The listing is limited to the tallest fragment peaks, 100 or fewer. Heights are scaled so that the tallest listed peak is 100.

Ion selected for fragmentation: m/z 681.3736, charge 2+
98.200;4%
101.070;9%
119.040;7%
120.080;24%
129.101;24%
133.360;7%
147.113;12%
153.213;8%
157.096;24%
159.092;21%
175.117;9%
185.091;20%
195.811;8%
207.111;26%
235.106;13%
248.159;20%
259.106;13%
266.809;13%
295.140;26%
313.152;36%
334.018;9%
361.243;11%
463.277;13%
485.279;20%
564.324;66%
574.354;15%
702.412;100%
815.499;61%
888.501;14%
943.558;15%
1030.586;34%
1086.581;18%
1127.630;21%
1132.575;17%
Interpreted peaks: [(101.07, "imm. Q"), (120.08, "imm. F"), (129.10, "y1-H2O"), (147.11, "y1"), (157.10, "SP-CO internal"), (185.09, "SP internal"), (207.11, "a2"), (235.11, "b2"), (248.16, "y2"), (295.14, "PSQ-H2O internal"), (313.15, "PSQ internal"), (361.24, "y3"), (463.28, "y9-H2O^2"), (564.32, "y11^2"), (574.35, "y5"), (702.41, "y7"), (815.50, "y8"), (943.56, "y9"), (1030.59, "y10"), (1127.63, "y11")]
Likeliest peptide: FSPSQIGANVLTK (confidence 99%)
PTMs: none; Formula: C61H100N16O19; Theoretical neutral mass: 1360.7351 Da; Precursor mass error: -1.8 ppm; Explained intensity: 77%; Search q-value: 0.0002; Precursor neutral mass: 1360.733 Da

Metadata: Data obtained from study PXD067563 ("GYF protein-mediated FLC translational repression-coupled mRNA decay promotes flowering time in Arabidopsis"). The specimen is from Arabidopsis thaliana. Sample conditions: material: seedlings; time: 1 week old; genotype: wild type; treatment: GFP-Trap pull-down; extract: GFP-Trap immunoprecipitate, on-bead digest. The protein sample was treated with trypsin for digestion. Acquisition details: instrument Orbitrap Eclipse, fragmentation HCD.